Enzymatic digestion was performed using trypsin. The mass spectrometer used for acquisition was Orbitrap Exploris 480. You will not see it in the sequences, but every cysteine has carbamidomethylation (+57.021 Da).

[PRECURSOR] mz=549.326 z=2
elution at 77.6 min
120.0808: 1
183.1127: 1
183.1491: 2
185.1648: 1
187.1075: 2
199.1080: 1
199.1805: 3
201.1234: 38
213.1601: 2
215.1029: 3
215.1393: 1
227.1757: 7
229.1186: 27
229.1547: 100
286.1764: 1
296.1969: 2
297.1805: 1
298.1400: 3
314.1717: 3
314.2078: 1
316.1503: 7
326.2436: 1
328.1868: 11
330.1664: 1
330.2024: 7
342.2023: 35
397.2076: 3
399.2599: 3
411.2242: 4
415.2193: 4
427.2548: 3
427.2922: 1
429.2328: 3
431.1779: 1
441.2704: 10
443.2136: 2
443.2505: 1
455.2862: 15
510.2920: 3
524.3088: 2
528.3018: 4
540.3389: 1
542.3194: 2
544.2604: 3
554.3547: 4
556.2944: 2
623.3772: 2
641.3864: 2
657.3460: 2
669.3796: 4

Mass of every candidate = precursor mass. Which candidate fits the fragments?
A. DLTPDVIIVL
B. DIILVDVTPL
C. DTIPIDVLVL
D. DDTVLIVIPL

Candidate B, DIILVDVTPL. b and y ion matches: 2 for A, 7 for B, 1 for C and 4 for D.

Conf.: 99%
Peak assignments: 229.1547 [y2], 201.1234 [a2], 342.2023 [b3], 229.1186 [b2], 455.2862 [b4], 328.1868 [internal-LVD], 441.2704 [internal-ILVD], 227.1757 [internal-II], 330.2024 [y3], 316.1503 [internal-DVT], 415.2193 [internal-VDVT], 554.3547 [b5], 669.3796 [b6], 215.1029 [internal-VD], 427.2548 [internal-LVDV], 199.1805 [internal-II-CO], 298.1400 [internal-DVT-H2O], 314.1717 [internal-VDV], 641.3864 [a6], 187.1075 [internal-VD-CO], 213.1601 [internal-LV], 326.2436 [internal-ILV], 185.1648 [internal-LV-CO], 427.2922 [a4], 314.2078 [a3], 199.1080 [internal-TP]